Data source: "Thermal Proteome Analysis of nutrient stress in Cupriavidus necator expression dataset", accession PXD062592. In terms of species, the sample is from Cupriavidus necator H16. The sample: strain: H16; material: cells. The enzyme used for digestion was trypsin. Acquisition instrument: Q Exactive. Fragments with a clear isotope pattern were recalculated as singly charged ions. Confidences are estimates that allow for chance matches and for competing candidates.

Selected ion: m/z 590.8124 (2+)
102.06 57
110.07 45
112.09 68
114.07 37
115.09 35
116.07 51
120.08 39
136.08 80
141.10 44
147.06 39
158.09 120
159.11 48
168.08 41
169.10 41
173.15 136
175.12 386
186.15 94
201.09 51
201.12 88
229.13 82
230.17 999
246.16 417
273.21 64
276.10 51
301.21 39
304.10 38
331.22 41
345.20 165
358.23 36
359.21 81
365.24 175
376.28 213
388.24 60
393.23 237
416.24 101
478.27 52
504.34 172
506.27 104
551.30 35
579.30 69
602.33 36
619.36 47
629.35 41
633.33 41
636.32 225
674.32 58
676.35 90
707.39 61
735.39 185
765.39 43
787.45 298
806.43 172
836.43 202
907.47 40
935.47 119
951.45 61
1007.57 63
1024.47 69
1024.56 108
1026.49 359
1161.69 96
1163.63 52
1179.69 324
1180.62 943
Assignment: (+229.16)-DAYGVAEAR
Probability: 0.99
Other candidates: none in contention
PTMs: a TMT 6/10/11-plex tag on the N-terminus | Precursor mass error: +1.3 ppm | Matched intensity: 55% | From protein: Glutathione S-transferase (H16_B2514, Q0JY78) | Location: 122-130 | Organism: Cupriavidus necator | Observed mass: 1179.610 Da | Order not fixed by the main ion series: none
Fragment matches: y1 at 175.12 | y2 at 246.16 | y6 at 602.33 | y7 at 765.39 | y8 at 836.43 | b1 at 345.20 | b2 at 416.24 | b3 at 579.30 | b4 at 636.32 | b5 at 735.39 | b6 at 806.43 | b7 at 935.47 | y1-NH3 at 158.09 | y2-NH3 at 229.13 | a2 at 388.24 | a3 at 551.30 | a5 at 707.39 | a7 at 907.47 | precursor at 1180.62 | imm. E at 102.06 | imm. R-NH3 at 112.09 | imm. Y at 136.08 | tag ion at 230.17